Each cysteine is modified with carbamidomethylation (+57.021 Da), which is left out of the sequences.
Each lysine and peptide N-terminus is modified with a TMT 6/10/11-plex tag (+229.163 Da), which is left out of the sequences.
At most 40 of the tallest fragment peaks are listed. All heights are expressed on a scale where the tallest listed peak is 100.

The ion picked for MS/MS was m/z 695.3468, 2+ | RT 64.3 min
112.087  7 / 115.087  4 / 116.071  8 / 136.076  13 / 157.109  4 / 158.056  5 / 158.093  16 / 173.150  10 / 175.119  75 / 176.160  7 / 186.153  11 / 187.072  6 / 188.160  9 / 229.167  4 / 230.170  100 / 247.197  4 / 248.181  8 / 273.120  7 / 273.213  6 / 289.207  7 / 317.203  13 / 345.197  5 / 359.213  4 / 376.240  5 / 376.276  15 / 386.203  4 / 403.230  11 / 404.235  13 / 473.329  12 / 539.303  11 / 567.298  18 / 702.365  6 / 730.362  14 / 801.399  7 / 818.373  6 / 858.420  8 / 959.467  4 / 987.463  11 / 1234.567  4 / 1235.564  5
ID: SSYYAGELDR, 0.99
Formula: C58[13C]4H93N14[15N]O21; Error: +1.1 ppm; Bonds covered: 8 of 9; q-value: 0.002; Order not shown by the fragments: L8-D9
Annotation:
112.087  7 <imm(R-NH3)> / 115.087  4 <unassigned> / 116.071  8 <unassigned> / 136.076  13 <imm(Y)> / 157.109  4 <y1-H2O> / 158.056  5 <unassigned> / 158.093  16 <y1-NH3> / 173.150  10 <unassigned> / 175.119  75 <y1> / 176.160  7 <unassigned> / 186.153  11 <unassigned> / 187.072  6 <int(GE)> / 188.160  9 <unassigned> / 229.167  4 <unassigned> / 230.170  100 <cleaved tag> / 247.197  4 <unassigned> / 248.181  8 <unassigned> / 273.120  7 <y2-NH3> / 273.213  6 <unassigned> / 289.207  7 <a1> / 317.203  13 <b1> / 345.197  5 <unassigned> / 359.213  4 <unassigned> / 376.240  5 <a2> / 376.276  15 <unassigned> / 386.203  4 <y3-NH3> / 403.230  11 <y3> / 404.235  13 <b2> / 473.329  12 <unassigned> / 539.303  11 <a3> / 567.298  18 <b3> / 702.365  6 <a4> / 730.362  14 <b4> / 801.399  7 <b5> / 818.373  6 <unassigned> / 858.420  8 <b6> / 959.467  4 <a7> / 987.463  11 <b7> / 1234.567  4 <unassigned> / 1235.564  5 <unassigned>

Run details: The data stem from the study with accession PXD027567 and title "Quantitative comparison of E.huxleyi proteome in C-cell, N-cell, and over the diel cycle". Sample source (organism): Emiliania huxleyi. Cleavage enzyme: trypsin. Spectra were acquired by HCD fragmentation; the instrument was Q Exactive HF.